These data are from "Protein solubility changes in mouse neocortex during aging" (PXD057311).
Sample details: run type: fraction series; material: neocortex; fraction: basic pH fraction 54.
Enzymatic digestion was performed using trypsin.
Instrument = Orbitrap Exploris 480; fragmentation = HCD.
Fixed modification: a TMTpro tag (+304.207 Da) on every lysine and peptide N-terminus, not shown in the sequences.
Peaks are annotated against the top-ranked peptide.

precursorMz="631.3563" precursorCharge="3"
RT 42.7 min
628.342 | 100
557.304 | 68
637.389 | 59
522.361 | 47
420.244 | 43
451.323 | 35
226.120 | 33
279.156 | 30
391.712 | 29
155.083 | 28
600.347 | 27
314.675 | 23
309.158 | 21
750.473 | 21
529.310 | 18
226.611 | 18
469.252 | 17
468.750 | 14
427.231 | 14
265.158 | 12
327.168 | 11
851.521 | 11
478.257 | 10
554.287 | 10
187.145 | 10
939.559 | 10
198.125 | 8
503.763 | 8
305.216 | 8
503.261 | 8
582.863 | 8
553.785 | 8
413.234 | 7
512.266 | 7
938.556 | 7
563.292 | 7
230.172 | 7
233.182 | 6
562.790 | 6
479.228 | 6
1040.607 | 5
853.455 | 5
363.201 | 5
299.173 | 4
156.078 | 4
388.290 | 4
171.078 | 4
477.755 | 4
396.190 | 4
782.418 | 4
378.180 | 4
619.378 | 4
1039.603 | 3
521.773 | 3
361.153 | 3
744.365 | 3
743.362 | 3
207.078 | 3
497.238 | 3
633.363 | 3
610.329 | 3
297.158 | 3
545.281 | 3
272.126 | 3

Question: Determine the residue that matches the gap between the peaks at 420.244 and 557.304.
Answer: The two peaks differ by 137.060; this matches histidine (H), residue mass 137.059.

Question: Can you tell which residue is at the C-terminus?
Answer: Lysine, written K.

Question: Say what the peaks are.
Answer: 451.323 is y(1)+ +K, 522.361 is y(2)+ +A, 637.389 is y(3)+ +D, 750.473 is y(4)+ +L, 851.521 is y(5)+ +T, 938.556 is y(6)+ +S, 1039.603 is y(7)+ +T, 420.244 is b(1)+ +D, 557.304 is b(2)+ +H, 279.156 is b(2)++, 628.342 is b(3)+ +A, 314.675 is b(3)++, 363.201 is b(4)++ +P, 782.418 is b(5)+ +G, 391.712 is b(5)++, 853.455 is b(6)+ +A, 427.231 is b(6)++, 477.755 is b(7)++ +T, 619.378 is y(3)-H2O+, 610.329 is b(3)-H2O+, 468.750 is b(7)-H2O++, 512.266 is b(8)-H2O++, 562.790 is b(9)-H2O++, 529.310 is a(2)+, 600.347 is a(3)+, 155.083 is internal PG, 226.120 is internal APG, 297.158 is internal APGA, 327.168 is internal PGAT, 305.216 is intact tag, 469.252 is b(7)-H2O++ isotope, 563.292 is b(9)-H2O++ isotope

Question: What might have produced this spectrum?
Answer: DHAPGATSTLDAK [near certain]

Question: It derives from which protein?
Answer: G protein-regulated inducer of neurite outgrowth 3 (Gprin3, Q8BWS5), residues 537 to 549.

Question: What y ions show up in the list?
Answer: y1, y2, y3, y4, y5, y6 and y7.

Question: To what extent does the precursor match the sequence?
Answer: Error in ppm: +9.2 (calculated m/z 631.3505).